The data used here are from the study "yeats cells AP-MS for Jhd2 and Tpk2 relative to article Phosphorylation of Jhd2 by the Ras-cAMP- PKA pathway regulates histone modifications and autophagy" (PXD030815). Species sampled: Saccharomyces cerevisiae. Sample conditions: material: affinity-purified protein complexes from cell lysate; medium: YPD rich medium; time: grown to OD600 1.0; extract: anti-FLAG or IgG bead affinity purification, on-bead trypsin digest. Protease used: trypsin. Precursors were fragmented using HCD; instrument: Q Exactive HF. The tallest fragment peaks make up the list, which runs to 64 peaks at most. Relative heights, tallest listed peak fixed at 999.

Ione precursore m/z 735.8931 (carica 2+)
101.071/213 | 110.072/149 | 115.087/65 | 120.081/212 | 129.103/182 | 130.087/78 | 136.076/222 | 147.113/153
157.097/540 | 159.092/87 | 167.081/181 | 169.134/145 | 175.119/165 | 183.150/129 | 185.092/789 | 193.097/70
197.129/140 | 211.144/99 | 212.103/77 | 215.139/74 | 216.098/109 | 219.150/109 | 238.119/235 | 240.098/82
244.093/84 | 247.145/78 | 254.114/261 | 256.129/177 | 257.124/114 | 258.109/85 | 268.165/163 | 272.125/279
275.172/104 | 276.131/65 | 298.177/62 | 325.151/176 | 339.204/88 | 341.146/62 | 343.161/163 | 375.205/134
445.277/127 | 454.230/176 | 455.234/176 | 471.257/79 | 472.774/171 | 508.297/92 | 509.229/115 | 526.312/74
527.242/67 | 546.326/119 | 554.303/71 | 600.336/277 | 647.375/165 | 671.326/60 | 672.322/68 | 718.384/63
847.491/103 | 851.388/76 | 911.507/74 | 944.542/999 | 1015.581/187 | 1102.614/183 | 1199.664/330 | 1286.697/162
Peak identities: 147.113 is y1+ | 275.172 is y3+ | 445.277 is y5+ | 546.326 is y6+ | 647.375 is y7+ | 847.491 is y9+ | 944.542 is y10+ | 472.774 is y10++ | 1015.581 is y11+ | 508.297 is y11++ | 1102.614 is y12+ | 1199.664 is y13+ | 600.336 is y13++ | 1286.697 is y14+ | 185.092 is b2+ | 272.125 is b3+ | 527.242 is b6+ | 129.103 is y1-H2O+ | 130.087 is y1-NH3+ | 167.081 is b2-H2O+ | 254.114 is b3-H2O+ | 157.097 is a2+ | 197.129 is internal-LT-H2O | 215.139 is internal-LT | 238.119 is internal-PSA-H2O | 256.129 is internal-PSA | 298.177 is internal-PSL | 343.161 is internal-SPSA
Best candidate: SPSPSAPSLTTGLGAK
ID confidence: 0.99
Competing matches: none close
Mods: none; Share of listed intensity explained: 61%; Cleavages seen: 11 of 15; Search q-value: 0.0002; Protein: Protein SCP160 (SCP160, P06105); Residues: 87-102; Species: Saccharomyces cerevisiae; Neutral mass: 1469.772 Da; Termini: one end was not made by the enzyme